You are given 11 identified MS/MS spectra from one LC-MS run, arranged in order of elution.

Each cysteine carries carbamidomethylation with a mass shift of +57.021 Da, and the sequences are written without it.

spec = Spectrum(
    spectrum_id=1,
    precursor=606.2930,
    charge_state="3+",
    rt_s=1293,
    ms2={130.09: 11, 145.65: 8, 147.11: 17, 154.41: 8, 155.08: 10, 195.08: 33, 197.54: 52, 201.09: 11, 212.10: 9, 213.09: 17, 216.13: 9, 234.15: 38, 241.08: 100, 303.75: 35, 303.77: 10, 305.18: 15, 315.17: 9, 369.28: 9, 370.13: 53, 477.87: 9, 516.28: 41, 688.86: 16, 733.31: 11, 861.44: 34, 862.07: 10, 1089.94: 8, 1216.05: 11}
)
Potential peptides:
  (pyro)-QEEAPGHRPTTNPNASK (0.90)
Modified residues: cyclisation to pyroglutamate on the N-terminus; Bonds covered: 7 of 16; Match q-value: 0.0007
Fragment assignments: 241.08 = b2, 370.13 = b3, 516.28 = y5, 234.15 = y2, 213.09 = a2, 147.11 = y1, 688.86 = y13(2+), 305.18 = y3, 130.09 = y1-NH3, 201.09 = internal-EA, 155.08 = internal-PG, 216.13 = y2-H2O, 212.10 = internal-NP

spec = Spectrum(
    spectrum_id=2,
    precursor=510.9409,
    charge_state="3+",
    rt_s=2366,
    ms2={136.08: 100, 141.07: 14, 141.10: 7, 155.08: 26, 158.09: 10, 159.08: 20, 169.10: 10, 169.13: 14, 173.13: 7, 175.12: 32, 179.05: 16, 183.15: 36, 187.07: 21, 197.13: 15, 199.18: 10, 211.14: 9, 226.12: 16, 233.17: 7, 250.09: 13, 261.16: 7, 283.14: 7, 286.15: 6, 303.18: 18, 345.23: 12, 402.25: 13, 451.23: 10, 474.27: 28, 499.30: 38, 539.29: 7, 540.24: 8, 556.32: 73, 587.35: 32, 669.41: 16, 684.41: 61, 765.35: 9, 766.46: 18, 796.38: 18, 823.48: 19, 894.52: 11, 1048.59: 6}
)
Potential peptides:
  GEAGPAGPAGPIGPVGAR (0.99)
Modified residues: none; Bonds covered: 12 of 17; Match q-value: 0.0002
Fragment assignments: 556.32 = y6, 499.30 = y5, 183.15 = internal-PI-CO, 175.12 = y1, 155.08 = internal-GP, 187.07 = b2, 159.08 = a2, 823.48 = y9, 303.18 = y3, 766.46 = y8, 669.41 = y7, 226.12 = internal-AGP, 197.13 = internal-PV, 169.13 = internal-PV-CO, 402.25 = y4, 894.52 = y10, 158.09 = y1-NH3, 451.23 = internal-PAGPAG, 169.10 = internal-PA, 211.14 = internal-PI, 765.35 = b10, 540.24 = b7, 283.14 = internal-GPAG, 539.29 = y6-NH3, 141.10 = internal-PA-CO, 1048.59 = y12, 286.15 = y3-NH3
Another precursor seems to contribute: GDYPLEAVR [z=2] - 345.23 = y3, 474.27 = y4, 587.35 = y5, 684.41 = y6

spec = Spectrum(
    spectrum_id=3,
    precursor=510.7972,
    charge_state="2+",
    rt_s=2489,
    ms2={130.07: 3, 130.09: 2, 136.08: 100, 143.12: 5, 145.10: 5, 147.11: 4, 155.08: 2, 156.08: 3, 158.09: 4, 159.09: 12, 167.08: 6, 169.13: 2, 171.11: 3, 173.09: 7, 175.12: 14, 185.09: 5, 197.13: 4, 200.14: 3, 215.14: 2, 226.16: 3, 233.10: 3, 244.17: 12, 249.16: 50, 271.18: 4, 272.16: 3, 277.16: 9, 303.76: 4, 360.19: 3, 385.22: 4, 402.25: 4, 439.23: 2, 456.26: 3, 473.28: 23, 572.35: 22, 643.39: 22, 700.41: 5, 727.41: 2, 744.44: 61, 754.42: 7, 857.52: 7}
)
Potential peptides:
  YLTAVANLR (0.99)
Modified residues: none; Bonds covered: 7 of 8; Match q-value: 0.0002
Fragment assignments: 136.08 = imm. Y, 744.44 = y7, 249.16 = a2, 473.28 = y4, 643.39 = y6, 572.35 = y5, 175.12 = y1, 277.16 = b2, 173.09 = internal-TA, 857.52 = y8, 143.12 = internal-AV-CO, 145.10 = internal-TA-CO, 385.22 = y3-NH3, 158.09 = y1-NH3, 271.18 = y2-NH3, 402.25 = y3, 197.13 = internal-LT-H2O, 171.11 = internal-AV, 456.26 = y4-NH3, 360.19 = b3-H2O, 272.16 = internal-TAV, 215.14 = internal-LT, 727.41 = y7-NH3, 155.08 = internal-TA-H2O

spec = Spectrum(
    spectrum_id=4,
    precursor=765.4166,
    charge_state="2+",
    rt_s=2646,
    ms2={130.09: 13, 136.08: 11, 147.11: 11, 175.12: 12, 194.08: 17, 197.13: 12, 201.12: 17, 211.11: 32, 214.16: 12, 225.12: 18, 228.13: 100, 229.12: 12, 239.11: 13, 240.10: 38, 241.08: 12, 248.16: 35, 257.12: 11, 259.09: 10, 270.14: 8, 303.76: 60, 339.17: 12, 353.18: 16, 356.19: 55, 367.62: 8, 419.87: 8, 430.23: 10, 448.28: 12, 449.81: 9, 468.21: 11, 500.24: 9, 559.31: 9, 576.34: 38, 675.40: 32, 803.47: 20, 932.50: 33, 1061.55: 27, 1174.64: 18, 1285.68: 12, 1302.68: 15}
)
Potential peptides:
  VQQLEEQVQSLTK (0.99)
Modified residues: none; Bonds covered: 10 of 12; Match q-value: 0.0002
Fragment assignments: 228.13 = b2, 356.19 = b3, 576.34 = y5, 248.16 = y2, 932.50 = y8, 211.11 = b2-NH3, 675.40 = y6, 1061.55 = y9, 803.47 = y7, 1174.64 = y10, 201.12 = internal-SL, 1302.68 = y11, 130.09 = y1-NH3, 339.17 = b3-NH3, 1285.68 = y11-NH3, 448.28 = y4, 241.08 = internal-EE-H2O, 147.11 = y1, 257.12 = internal-QQ, 430.23 = internal-QSLT, 259.09 = internal-EE, 559.31 = y5-NH3, 500.24 = internal-QLEE

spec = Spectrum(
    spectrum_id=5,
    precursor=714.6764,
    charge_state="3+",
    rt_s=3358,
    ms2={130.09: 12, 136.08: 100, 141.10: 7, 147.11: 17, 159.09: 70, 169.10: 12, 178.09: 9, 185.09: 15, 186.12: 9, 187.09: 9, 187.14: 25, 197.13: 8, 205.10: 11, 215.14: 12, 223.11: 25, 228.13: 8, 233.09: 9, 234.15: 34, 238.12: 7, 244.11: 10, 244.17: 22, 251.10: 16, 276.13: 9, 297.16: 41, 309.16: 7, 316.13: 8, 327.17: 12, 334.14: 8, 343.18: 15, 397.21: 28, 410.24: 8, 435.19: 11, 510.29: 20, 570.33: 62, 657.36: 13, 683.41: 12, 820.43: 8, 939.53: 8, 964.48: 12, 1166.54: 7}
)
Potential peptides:
  YSTTPAQLNSDGSYFLYSK (0.99)
Modified residues: none; Bonds covered: 9 of 18; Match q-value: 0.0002
Fragment assignments: 136.08 = imm. Y, 297.16 = internal-PAQ, 234.15 = y2, 397.21 = y3, 223.11 = a2, 510.29 = y4, 147.11 = y1, 251.10 = b2, 657.36 = y5, 130.09 = y1-NH3, 964.48 = y8, 169.10 = internal-PA, 435.19 = b4-H2O, 233.09 = b2-H2O, 820.43 = y6, 228.13 = internal-LN, 334.14 = b3-H2O, 410.24 = internal-PAQL, 1166.54 = y10, 141.10 = internal-PA-CO
Another precursor seems to contribute: VGWFQQIPGTAPK [z=2] - 244.17 = y2, 343.18 = b3, 570.33 = y6, 683.41 = y7, 939.53 = y9

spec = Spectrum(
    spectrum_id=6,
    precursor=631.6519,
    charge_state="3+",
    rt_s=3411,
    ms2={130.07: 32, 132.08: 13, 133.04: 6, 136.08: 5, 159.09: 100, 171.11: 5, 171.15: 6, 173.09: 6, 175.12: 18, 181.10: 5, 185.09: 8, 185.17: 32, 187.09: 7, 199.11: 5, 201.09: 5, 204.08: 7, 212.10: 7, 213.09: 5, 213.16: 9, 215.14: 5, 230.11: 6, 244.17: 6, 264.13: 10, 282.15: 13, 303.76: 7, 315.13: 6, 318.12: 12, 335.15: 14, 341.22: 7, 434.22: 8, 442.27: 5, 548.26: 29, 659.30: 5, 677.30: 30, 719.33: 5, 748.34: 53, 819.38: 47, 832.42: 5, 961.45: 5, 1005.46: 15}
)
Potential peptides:
  LVQTPTTFWAAENVCR (0.99)
Modified residues: only the fixed ones; Bonds covered: 11 of 15; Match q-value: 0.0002
Fragment assignments: 159.09 = imm. W, 748.34 = y6, 819.38 = y7, 185.17 = a2, 677.30 = y5, 548.26 = y4, 175.12 = y1, 1005.46 = y8, 335.15 = y2, 318.12 = y2-NH3, 213.16 = b2, 434.22 = y3, 341.22 = b3, 212.10 = internal-QT-H2O, 133.04 = imm. C(cam), 230.11 = internal-QT, 173.09 = internal-AE-CO, 315.13 = internal-AEN, 171.11 = internal-TP-CO, 181.10 = internal-TP-H2O, 201.09 = internal-AE, 199.11 = internal-TP, 659.30 = y5-H2O, 442.27 = b4

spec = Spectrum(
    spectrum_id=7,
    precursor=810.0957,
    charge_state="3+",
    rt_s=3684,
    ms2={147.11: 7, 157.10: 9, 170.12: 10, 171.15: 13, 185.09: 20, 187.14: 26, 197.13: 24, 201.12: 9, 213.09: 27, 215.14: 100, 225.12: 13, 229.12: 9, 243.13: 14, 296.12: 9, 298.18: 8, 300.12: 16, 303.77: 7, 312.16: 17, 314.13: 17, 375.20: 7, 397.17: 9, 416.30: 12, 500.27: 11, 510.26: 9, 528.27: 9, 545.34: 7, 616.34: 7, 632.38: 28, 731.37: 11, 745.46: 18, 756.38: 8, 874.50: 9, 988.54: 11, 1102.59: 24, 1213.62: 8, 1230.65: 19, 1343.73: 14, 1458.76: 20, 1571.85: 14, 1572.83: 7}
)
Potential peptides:
  EISPDTTLLDLQNNEISELRK (0.99)
Modified residues: none; Bonds covered: 13 of 20; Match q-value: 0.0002
Fragment assignments: 215.14 = a2, 632.38 = y5, 213.09 = internal-PD, 1102.59 = y9, 1458.76 = y12, 185.09 = internal-SP, 1230.65 = y10, 745.46 = y6, 314.13 = internal-PDT, 312.16 = b3-H2O, 300.12 = internal-SPD, 1571.85 = y13, 243.13 = b2, 1343.73 = y11, 225.12 = b2-H2O, 416.30 = y3, 988.54 = y8, 201.12 = internal-IS, 229.12 = internal-LD, 874.50 = y7, 157.10 = internal-SP-CO, 296.12 = internal-PDT-H2O, 528.27 = internal-PDTTL, 298.18 = internal-ISP, 1213.62 = y10-NH3, 545.34 = y4, 147.11 = y1

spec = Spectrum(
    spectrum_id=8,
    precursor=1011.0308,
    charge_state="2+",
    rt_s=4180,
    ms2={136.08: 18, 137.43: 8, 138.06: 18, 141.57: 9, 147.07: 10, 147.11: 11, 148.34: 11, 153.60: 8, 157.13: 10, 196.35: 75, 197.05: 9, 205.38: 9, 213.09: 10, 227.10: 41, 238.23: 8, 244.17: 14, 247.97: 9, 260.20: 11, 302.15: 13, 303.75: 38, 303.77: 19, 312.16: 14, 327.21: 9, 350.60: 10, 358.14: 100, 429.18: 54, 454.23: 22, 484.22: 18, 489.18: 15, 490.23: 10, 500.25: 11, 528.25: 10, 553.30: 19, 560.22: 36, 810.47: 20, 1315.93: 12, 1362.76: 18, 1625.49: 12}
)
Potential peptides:
  MPEMAVPDVQLPEVQLPK (0.90)
Modified residues: none; Bonds covered: 7 of 17; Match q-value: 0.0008
Fragment assignments: 358.14 = b3, 429.18 = internal-PEMA, 560.22 = b5, 454.23 = internal-PEVQ, 810.47 = y7, 553.30 = internal-PDVQL, 1362.76 = y12, 489.18 = b4, 244.17 = y2, 312.16 = internal-VPD, 302.15 = internal-MAV, 147.11 = y1, 528.25 = internal-PEMAV

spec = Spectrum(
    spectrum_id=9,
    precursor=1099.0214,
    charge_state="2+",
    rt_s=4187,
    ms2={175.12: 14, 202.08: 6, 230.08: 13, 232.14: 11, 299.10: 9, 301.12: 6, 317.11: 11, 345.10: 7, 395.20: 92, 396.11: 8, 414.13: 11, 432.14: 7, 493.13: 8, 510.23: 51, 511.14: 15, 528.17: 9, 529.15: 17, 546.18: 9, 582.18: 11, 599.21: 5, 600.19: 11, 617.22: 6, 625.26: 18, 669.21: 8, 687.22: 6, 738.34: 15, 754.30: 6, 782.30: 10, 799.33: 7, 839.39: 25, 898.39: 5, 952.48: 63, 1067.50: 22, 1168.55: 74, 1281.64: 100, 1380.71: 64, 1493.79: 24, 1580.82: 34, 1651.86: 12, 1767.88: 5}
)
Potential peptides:
  GGSDNDASLVITDLTLDDYGR (0.98)
Modified residues: none; Bonds covered: 17 of 20; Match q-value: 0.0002
Fragment assignments: 1281.64 = y11, 395.20 = y3, 1168.55 = y10, 1380.71 = y12, 952.48 = y8, 510.23 = y4, 1580.82 = y14, 839.39 = y7, 1493.79 = y13, 1067.50 = y9, 625.26 = y5, 529.15 = b6-NH3, 738.34 = y6, 175.12 = y1, 230.08 = internal-DN, 1651.86 = y15, 232.14 = y2, 600.19 = b7-NH3, 317.11 = b4, 414.13 = b5-NH3, 528.17 = b6-H2O, 546.18 = b6, 299.10 = b4-H2O, 345.10 = internal-DND, 432.14 = internal-SDND, 799.33 = b9-H2O, 202.08 = b3, 617.22 = b7, 301.12 = internal-NDA, 687.22 = b8-NH3, 898.39 = b10-H2O, 599.21 = b7-H2O

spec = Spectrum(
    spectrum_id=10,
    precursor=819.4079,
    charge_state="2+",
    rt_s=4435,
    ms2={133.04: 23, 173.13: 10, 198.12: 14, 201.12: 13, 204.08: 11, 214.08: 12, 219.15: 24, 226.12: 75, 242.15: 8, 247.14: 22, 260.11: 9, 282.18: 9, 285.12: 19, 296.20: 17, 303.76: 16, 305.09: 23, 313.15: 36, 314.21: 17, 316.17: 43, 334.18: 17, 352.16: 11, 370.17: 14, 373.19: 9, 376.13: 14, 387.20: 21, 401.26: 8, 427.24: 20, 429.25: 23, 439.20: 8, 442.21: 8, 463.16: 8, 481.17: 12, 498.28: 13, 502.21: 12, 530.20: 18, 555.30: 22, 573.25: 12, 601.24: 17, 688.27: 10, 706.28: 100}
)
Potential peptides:
  FVSILMAGIPQSGCAS (0.90)
Modified residues: only the fixed ones; Bonds covered: 4 of 15; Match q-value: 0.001
Fragment assignments: 706.28 = y7, 316.17 = b3-H2O, 313.15 = internal-PQS, 219.15 = a2, 305.09 = internal-SGC, 133.04 = imm. C(cam), 429.25 = b4-H2O, 247.14 = b2, 530.20 = internal-PQSGC, 601.24 = internal-PQSGCA, 334.18 = b3, 296.20 = internal-SIL-H2O, 314.21 = internal-SIL, 370.17 = internal-PQSG, 376.13 = y4-H2O, 481.17 = y5, 688.27 = y7-H2O, 373.19 = internal-LMAG, 260.11 = internal-MAG, 463.16 = y5-H2O, 242.15 = internal-AGI

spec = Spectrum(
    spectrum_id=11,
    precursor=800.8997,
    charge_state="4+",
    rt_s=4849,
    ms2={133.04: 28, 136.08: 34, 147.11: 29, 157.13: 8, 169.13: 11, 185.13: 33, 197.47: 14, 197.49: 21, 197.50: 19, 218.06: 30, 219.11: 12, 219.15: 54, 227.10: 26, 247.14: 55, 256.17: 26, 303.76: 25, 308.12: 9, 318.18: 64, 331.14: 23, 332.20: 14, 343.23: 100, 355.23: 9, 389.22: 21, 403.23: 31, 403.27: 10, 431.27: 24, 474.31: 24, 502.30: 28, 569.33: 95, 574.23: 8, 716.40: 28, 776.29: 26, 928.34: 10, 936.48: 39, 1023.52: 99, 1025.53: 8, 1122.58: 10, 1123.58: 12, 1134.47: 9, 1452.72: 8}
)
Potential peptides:
  VFALAPGCGTTSDSTVALGCLVSGYFPEPVK (0.90)
Modified residues: only the fixed ones; Bonds covered: 12 of 30; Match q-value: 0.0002
Fragment assignments: 343.23 = y3, 1023.52 = y9, 569.33 = y5, 318.18 = b3, 247.14 = b2, 219.15 = a2, 936.48 = y8, 136.08 = imm. Y, 185.13 = internal-AL, 403.23 = internal-FALA, 218.06 = internal-GC, 147.11 = y1, 716.40 = y6, 133.04 = imm. C(cam), 502.30 = b5, 227.10 = internal-PE, 256.17 = internal-ALA, 431.27 = b4, 474.31 = a5, 331.14 = internal-LGC, 332.20 = internal-FAL, 219.11 = internal-FA, 1123.58 = y10 isotope, 403.27 = a4, 1122.58 = y10, 308.12 = internal-SGY, 157.13 = internal-AL-CO, 1452.72 = y13, 574.23 = internal-PGCGTT

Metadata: Organism(s): Equus caballus. Label-free proteomics of horse cheek tooth dental pulp to characterise protein changes with ageing and dental disease. Teeth came from mature adult, old healthy and diseased (apical infection) horses, with old healthy teeth as age-matched controls for disease. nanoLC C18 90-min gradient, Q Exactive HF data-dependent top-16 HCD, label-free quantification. Conditions of this sample: material: dental pulp of cheek tooth; extract: guanidine hydrochloride extract. The protein sample was treated with trypsin for digestion. Instrument = Q Exactive HF.